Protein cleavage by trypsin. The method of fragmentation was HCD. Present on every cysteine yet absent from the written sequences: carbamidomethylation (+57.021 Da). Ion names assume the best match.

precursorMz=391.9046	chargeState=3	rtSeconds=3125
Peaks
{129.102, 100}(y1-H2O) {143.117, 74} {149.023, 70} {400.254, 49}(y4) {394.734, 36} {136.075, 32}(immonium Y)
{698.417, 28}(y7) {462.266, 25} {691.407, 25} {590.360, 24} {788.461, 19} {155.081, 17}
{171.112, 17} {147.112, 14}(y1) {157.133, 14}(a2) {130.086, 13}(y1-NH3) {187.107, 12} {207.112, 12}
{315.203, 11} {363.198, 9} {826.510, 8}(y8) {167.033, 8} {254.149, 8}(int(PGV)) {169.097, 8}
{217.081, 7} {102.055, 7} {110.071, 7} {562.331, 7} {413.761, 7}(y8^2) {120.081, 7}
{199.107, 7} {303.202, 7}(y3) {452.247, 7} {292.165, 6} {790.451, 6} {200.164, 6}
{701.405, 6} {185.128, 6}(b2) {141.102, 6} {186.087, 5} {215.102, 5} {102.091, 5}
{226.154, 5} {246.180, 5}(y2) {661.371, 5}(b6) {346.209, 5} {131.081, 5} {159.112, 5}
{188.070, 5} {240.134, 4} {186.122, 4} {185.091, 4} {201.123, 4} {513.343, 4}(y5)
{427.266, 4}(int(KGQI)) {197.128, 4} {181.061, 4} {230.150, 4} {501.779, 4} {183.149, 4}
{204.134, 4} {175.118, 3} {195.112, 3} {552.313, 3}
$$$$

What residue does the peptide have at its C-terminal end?
It is lysine (K).

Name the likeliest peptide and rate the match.
LAYKGQIPGVK 0.99

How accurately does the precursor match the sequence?
Calc. m/z 391.9045, error +0.2 ppm.

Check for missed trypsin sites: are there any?
After K4; 1 in total.

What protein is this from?
Small ribosomal subunit protein uS14B (rpsN1, P12878), residues 47 to 57.